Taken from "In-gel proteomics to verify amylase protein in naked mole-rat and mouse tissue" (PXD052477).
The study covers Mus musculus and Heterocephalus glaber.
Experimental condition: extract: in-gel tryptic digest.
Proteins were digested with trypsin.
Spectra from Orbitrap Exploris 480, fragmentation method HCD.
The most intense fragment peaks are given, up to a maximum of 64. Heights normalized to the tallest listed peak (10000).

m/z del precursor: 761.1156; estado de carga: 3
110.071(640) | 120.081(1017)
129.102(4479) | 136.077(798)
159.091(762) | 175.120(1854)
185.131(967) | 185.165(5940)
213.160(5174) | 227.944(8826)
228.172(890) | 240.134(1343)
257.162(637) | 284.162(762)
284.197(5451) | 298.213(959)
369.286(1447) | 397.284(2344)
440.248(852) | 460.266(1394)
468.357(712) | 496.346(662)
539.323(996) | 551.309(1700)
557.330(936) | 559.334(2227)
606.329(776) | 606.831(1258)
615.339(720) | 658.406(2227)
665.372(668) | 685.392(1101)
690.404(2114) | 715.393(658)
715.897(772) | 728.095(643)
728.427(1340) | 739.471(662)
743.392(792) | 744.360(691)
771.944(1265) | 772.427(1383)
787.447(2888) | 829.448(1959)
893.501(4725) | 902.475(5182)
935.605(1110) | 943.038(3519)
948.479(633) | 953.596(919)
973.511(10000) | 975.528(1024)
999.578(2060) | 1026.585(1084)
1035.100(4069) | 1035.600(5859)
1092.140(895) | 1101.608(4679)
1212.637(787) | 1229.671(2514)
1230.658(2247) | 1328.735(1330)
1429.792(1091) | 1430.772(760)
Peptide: VLALVKDLTVQKADEVVWVR
Reliability: 99%
Modified residues: none
Calculated monoisotopic mass: 2280.3206 Da
Precursor mass error: +1.9 ppm
Explained intensity: 75%
Bonds covered: 18 of 19
Protein match: Aspartate--tRNA ligase, cytoplasmic (Dars, G5B1T3)
Position in protein: 44-63
Species: Heterocephalus glaber
Observed mass: 2280.325 Da
Fragment annotation: immonium W (159.091) | y1 (175.120) | internal-LA (185.131) | a2 (185.165) | b2 (213.160) | internal-VK (228.172) | y2-NH3 (257.162) | b3 (284.197) | internal-LAL (298.213) | a4 (369.286) | b4 (397.284) | y3 (460.266) | a5 (468.357) | b5 (496.346) | y9++ (551.309) | y4 (559.334) | y10-H2O++ (606.329) | y10-NH3++ (606.831) | y10++ (615.339) | y5 (658.406) | y12++ (715.393) | y12++ M+1 (715.897) | y19+++ (728.095) | y19+++ M+1 (728.427) | b7 (739.471) | y13++ (771.944) | y6 (787.447) | y14++ (829.448) | y15++ (893.501) | y7 (902.475) | b9-H2O (935.605) | y16++ (943.038) | b9 (953.596) | y8 (973.511) | y17++ (999.578) | y18-NH3++ (1026.585) | y18++ (1035.100) | y18++ M+1 (1035.600) | y9 (1101.608) | y10-NH3 (1212.637) | y10 (1229.671) | y11 (1328.735) | y12 (1429.792)